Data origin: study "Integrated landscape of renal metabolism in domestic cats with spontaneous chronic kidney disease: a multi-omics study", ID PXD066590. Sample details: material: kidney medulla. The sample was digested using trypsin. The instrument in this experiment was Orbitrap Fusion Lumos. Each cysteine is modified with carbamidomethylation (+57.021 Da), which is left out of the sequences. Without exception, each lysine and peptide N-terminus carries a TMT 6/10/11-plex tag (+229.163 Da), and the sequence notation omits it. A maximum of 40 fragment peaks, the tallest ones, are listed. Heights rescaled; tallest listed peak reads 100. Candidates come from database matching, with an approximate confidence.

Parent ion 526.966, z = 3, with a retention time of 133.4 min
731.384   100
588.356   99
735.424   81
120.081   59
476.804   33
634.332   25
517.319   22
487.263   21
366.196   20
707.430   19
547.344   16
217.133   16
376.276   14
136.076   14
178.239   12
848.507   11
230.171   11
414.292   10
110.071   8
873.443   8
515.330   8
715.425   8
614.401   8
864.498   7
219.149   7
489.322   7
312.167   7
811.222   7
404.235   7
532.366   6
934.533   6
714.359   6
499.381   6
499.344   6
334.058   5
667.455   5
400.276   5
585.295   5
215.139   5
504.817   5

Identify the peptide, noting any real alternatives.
{"SSLAFIPFSAGPR": "confident, 99%"}

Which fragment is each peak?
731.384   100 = y7+
588.356   99 = b4+
735.424   81 = b5+
120.081   59 = imm. F
476.804   33 = n/a
634.332   25 = y6+
517.319   22 = b3+
487.263   21 = y5+
366.196   20 = y7++
707.430   19 = a5+
547.344   16 = n/a
217.133   16 = n/a
376.276   14 = n/a
136.076   14 = n/a
178.239   12 = n/a
848.507   11 = b6+
230.171   11 = cleaved tag
414.292   10 = n/a
110.071   8 = n/a
873.443   8 = n/a
515.330   8 = n/a
715.425   8 = n/a
614.401   8 = n/a
864.498   7 = n/a
219.149   7 = n/a
489.322   7 = a3+
312.167   7 = y3-NH3+
811.222   7 = n/a
404.235   7 = b2+
532.366   6 = n/a
934.533   6 = n/a
714.359   6 = y7-NH3+
499.381   6 = n/a
499.344   6 = n/a
334.058   5 = n/a
667.455   5 = n/a
400.276   5 = n/a
585.295   5 = n/a
215.139   5 = n/a
504.817   5 = n/a

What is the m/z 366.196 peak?
m/z 366.196 represents y7++, namely the last 7 residues (PFSAGPR), charge 2+.